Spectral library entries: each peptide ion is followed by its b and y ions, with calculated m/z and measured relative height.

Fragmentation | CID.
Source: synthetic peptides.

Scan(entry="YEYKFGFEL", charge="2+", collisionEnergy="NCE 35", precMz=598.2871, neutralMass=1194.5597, msms={
    261.145: (2, "y2+"),
    292.639: (4, "b4++"),
    293.113: (46, "b2+"),
    408.213: (2, "y3+"),
    456.177: (9, "b3+"),
    465.234: (2, "y4+"),
    468.219: (2, "b7++"),
    532.740: (36, "b8++"),
    584.271: (5, "b4+"),
    612.303: (8, "y5+"),
    731.340: (4, "b5+"),
    740.398: (14, "y6+"),
    788.361: (3, "b6+"),
    903.461: (100, "y7+"),
    935.430: (10, "b7+"),
    1032.504: (5, "y8+"),
    1064.472: (12, "b8+")
})

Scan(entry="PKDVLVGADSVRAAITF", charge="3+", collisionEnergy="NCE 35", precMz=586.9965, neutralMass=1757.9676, msms={
    166.086: (1, "y1+"),
    267.134: (26, "y2+"),
    380.218: (9, "y3+"),
    448.248: (6, "b9++"),
    451.255: (1, "y4+"),
    490.264: (3, "y9++"),
    491.764: (3, "b10++"),
    522.292: (5, "y5+"),
    525.783: (5, "y10++"),
    541.298: (3, "b11++"),
    553.334: (1, "b5+"),
    554.293: (3, "y11++"),
    619.349: (6, "b12++"),
    652.403: (4, "b6+"),
    654.867: (4, "b13++"),
    660.370: (1, "y13++"),
    678.393: (4, "y6+"),
    690.386: (45, "b14++"),
    746.928: (100, "b15++"),
    777.462: (1, "y7+"),
    780.461: (4, "b8+"),
    797.452: (86, "b16++"),
    831.465: (1, "y16++"),
    864.494: (1, "y8+"),
    895.488: (1, "b9+"),
    979.521: (1, "y9+")
})

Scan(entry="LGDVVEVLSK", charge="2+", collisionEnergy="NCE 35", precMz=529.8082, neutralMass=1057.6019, msms={
    171.113: (5, "b2+"),
    234.145: (17, "y2+"),
    286.140: (27, "b3+"),
    347.229: (14, "y3+"),
    385.208: (24, "b4+"),
    444.755: (2, "y8++"),
    446.297: (11, "y4+"),
    484.277: (20, "b5+"),
    575.340: (44, "y5+"),
    613.319: (7, "b6+"),
    674.408: (100, "y6+"),
    712.388: (13, "b7+"),
    773.477: (20, "y7+"),
    825.472: (27, "b8+"),
    888.504: (35, "y8+"),
    912.504: (6, "b9+"),
    945.525: (26, "y9+")
})

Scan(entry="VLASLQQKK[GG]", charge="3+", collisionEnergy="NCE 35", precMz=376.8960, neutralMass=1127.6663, msms={
    213.160: (17, "b2+"),
    261.156: (1, "y1+"),
    284.197: (2, "b3+"),
    323.188: (1, "y4++"),
    389.251: (1, "y2+"),
    423.246: (5, "y6++"),
    458.764: (100, "y7++"),
    515.306: (7, "y8++"),
    517.309: (3, "y3+"),
    645.368: (2, "y4+")
})

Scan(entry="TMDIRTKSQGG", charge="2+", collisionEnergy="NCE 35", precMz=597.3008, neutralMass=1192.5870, msms={
    233.095: (7, "b2+"),
    348.122: (15, "b3+"),
    423.729: (100, "b7++"),
    461.206: (3, "b4+"),
    476.246: (6, "y5+"),
    481.257: (27, "y9++"),
    531.274: (19, "b9++"),
    546.777: (9, "y10++"),
    559.785: (11, "b10++"),
    577.294: (8, "y6+"),
    617.308: (8, "b5+"),
    718.355: (4, "b6+"),
    733.395: (12, "y7+"),
    846.450: (58, "b7+"),
    933.482: (7, "b8+"),
    961.506: (26, "y9+")
})

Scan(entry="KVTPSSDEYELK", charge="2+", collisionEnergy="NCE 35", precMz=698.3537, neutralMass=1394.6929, msms={
    228.171: (5, "b2+"),
    260.197: (17, "y2+"),
    329.218: (17, "b3+"),
    389.239: (2, "y3+"),
    513.303: (2, "b5+"),
    534.248: (15, "y9++"),
    552.303: (15, "y4+"),
    568.759: (2, "b10++"),
    584.772: (28, "y10++"),
    600.335: (2, "b6+"),
    625.301: (8, "b11++"),
    634.306: (4, "y11++"),
    681.345: (44, "y5+"),
    715.362: (13, "b7+"),
    796.372: (4, "y6+"),
    844.405: (8, "b8+"),
    883.404: (5, "y7+"),
    970.436: (7, "y8+"),
    1007.468: (5, "b9+"),
    1067.489: (100, "y9+"),
    1136.511: (36, "b10+"),
    1168.537: (67, "y10+"),
    1249.595: (14, "b11+"),
    1267.605: (32, "y11+")
})

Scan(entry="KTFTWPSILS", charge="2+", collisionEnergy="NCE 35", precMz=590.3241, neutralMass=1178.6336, msms={
    219.134: (9, "y2+"),
    332.218: (2, "y3+"),
    377.218: (2, "b3+"),
    419.250: (3, "y4+"),
    478.266: (13, "b4+"),
    481.261: (12, "b8++"),
    516.303: (41, "y5+"),
    537.803: (100, "b9++"),
    664.345: (42, "b5+"),
    702.382: (6, "y6+"),
    761.398: (2, "b6+"),
    803.430: (2, "y7+"),
    848.430: (3, "b7+"),
    950.498: (1, "y8+"),
    961.514: (47, "b8+"),
    1051.546: (5, "y9+"),
    1074.598: (5, "b9+")
})

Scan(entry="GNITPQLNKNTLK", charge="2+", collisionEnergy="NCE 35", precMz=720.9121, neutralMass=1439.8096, msms={
    260.197: (2, "y2+"),
    285.156: (5, "b3+"),
    361.245: (2, "y3+"),
    386.203: (15, "b4+"),
    475.287: (5, "y4+"),
    479.788: (2, "y8++"),
    528.314: (60, "y9++"),
    578.838: (39, "y10++"),
    591.317: (3, "b11++"),
    603.382: (4, "y5+"),
    611.315: (2, "b6+"),
    635.380: (12, "y11++"),
    647.859: (3, "b12++"),
    692.401: (3, "y12++"),
    830.509: (8, "y7+"),
    958.568: (3, "y8+"),
    966.537: (2, "b9+"),
    1055.621: (100, "y9+"),
    1080.580: (2, "b10+"),
    1156.668: (14, "y10+"),
    1181.627: (4, "b11+"),
    1294.711: (9, "b12+")
})

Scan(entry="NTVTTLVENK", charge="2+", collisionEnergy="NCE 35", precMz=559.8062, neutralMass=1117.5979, msms={
    216.098: (27, "b2+"),
    261.156: (9, "y2+"),
    315.166: (26, "b3+"),
    390.198: (21, "y3+"),
    416.214: (15, "b4+"),
    452.261: (5, "y8++"),
    489.267: (27, "y4+"),
    502.785: (9, "y9++"),
    602.351: (11, "y5+"),
    630.346: (9, "b6+"),
    703.398: (24, "y6+"),
    729.414: (11, "b7+"),
    804.446: (100, "y7+"),
    858.457: (7, "b8+"),
    903.515: (54, "y8+"),
    972.500: (2, "b9+")
})

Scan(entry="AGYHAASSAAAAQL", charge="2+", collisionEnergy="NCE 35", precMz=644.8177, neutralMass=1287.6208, msms={
    260.160: (13, "y2+"),
    329.651: (5, "b7++"),
    331.198: (8, "y3+"),
    373.167: (1, "b8++"),
    402.235: (6, "y4+"),
    408.685: (1, "b9++"),
    429.188: (3, "b4+"),
    444.204: (12, "b10++"),
    473.272: (7, "y5+"),
    479.723: (68, "b11++"),
    499.257: (11, "y11++"),
    500.225: (6, "b5+"),
    515.241: (100, "b12++"),
    544.309: (18, "y6+"),
    571.262: (42, "b6+"),
    579.270: (75, "b13++"),
    580.788: (8, "y12++"),
    609.299: (9, "y13++"),
    631.341: (4, "y7+"),
    658.294: (5, "b7+"),
    718.373: (5, "y8+"),
    745.326: (10, "b8+"),
    789.410: (1, "y9+"),
    816.363: (11, "b9+"),
    860.447: (7, "y10+"),
    887.401: (33, "b10+"),
    958.438: (45, "b11+"),
    1029.475: (60, "b12+")
})

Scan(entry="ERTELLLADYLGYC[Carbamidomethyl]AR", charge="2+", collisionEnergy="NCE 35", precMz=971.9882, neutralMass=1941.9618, msms={
    516.241: (5, "b4+"),
    569.250: (2, "y4+"),
    626.271: (4, "y5+"),
    629.325: (3, "b5+"),
    659.356: (1, "b11++"),
    714.371: (1, "y12++"),
    739.356: (3, "y6+"),
    742.409: (4, "b6+"),
    778.893: (1, "y13++"),
    849.414: (1, "b14++"),
    855.493: (5, "b7+"),
    884.932: (2, "b15++"),
    902.419: (100, "y7+"),
    907.467: (51, "y15++"),
    926.531: (17, "b8+"),
    1017.446: (10, "y8+"),
    1041.557: (76, "b9+"),
    1088.483: (12, "y9+"),
    1201.567: (12, "y10+"),
    1204.621: (3, "b10+"),
    1314.651: (8, "y11+"),
    1317.705: (5, "b11+"),
    1374.726: (2, "b12+"),
    1427.735: (13, "y12+"),
    1537.790: (4, "b13+"),
    1556.778: (3, "y13+"),
    1657.825: (7, "y14+"),
    1768.857: (3, "b15+")
})

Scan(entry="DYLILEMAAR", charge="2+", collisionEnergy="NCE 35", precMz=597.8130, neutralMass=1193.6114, msms={
    175.119: (4, "y1+"),
    246.156: (21, "y2+"),
    279.098: (17, "b2+"),
    317.193: (13, "y3+"),
    345.684: (1, "y6++"),
    392.182: (45, "b3+"),
    402.226: (1, "y7++"),
    448.234: (22, "y4+"),
    458.768: (5, "y8++"),
    505.266: (54, "b4+"),
    540.299: (10, "y9++"),
    577.276: (46, "y5+"),
    618.350: (26, "b5+"),
    690.360: (100, "y6+"),
    747.392: (23, "b6+"),
    803.444: (45, "y7+"),
    878.433: (13, "b7+"),
    916.528: (23, "y8+"),
    949.470: (33, "b8+"),
    1020.507: (10, "b9+")
})